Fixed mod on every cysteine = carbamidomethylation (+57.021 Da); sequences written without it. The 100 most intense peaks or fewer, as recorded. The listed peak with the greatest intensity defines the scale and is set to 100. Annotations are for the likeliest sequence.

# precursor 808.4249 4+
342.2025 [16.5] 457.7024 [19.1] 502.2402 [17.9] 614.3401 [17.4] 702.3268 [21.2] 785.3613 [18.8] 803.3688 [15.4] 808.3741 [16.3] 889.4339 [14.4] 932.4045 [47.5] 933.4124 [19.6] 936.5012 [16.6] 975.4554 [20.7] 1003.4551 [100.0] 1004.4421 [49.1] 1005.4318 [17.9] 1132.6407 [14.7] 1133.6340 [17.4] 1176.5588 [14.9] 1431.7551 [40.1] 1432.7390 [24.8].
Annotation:
y10: 1132.6407
y13 +NNA: 1431.7551
y17++: 936.5012
b4: 502.2402
b6 +EA: 702.3268
b7 +T: 803.3688
b8 +E: 932.4045
b9 +A: 1003.4551
b7-H2O: 785.3613
b8-H2O++: 457.7024
a9: 975.4554
internal-DIL: 342.2025
b8 isotope: 933.4124
y10 isotope: 1133.6340
Sequences that fit:
- RMVDEATEALGSVDILVNNAGITNDKLMLK 90%
Mods: none
Measured neutral mass: 3229.670 Da
Order taken from the database: R1-D4, E5-A6, L10-V13, D14-V17, N18-A20, G21-K30

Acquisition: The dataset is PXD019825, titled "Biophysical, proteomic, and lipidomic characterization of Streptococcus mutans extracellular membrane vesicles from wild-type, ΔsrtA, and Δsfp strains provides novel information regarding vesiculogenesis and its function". Sample species: Streptococcus mutans serotype C. Streptococcus mutans wild type and deletion mutants of sortase A and the 4'-phosphopantetheinyl transferase Sfp were compared. These runs are the proteomes of cytoplasmic membrane preparations from each strain. The design tests how the gene deletions change the membrane proteome. Sample details: material: cytoplasmic membrane; medium: Terleckyj defined medium; genotype: sfp deletion. enzyme=trypsin. Spectra were acquired on Q Exactive HF.